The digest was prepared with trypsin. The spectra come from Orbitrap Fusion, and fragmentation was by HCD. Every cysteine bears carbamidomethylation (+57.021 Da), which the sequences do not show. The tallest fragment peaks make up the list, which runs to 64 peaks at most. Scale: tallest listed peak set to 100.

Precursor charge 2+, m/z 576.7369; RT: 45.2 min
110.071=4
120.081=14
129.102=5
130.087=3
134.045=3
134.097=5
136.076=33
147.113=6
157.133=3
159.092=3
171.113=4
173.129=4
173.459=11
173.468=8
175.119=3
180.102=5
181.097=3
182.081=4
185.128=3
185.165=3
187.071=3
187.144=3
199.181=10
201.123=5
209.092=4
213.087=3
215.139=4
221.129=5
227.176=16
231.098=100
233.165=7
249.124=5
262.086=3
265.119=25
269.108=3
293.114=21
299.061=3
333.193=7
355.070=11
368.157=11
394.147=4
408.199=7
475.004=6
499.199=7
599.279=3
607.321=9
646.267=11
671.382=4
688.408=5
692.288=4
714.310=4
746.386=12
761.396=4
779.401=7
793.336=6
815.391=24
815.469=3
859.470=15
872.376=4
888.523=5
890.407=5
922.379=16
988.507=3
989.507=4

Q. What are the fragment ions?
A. 134.045 y1 +D; 231.098 b2 +TE; 368.157 b3 +H; 499.199 b4 +M; 646.267 b5 +F; 793.336 b6 +F; 922.379 b7 +E; 213.087 b2-H2O; 110.071 Imm-H; 120.081 Imm-F

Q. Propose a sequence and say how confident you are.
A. TEHMFFEPD
Certainty: 0.99

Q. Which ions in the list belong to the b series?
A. b2, b3, b4, b5, b6 and b7.

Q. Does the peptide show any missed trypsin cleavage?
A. The peptide contains none.

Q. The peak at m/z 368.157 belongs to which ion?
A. For m/z 368.157, the assignment is b3: the first 3 residues (TEH), charge 1+.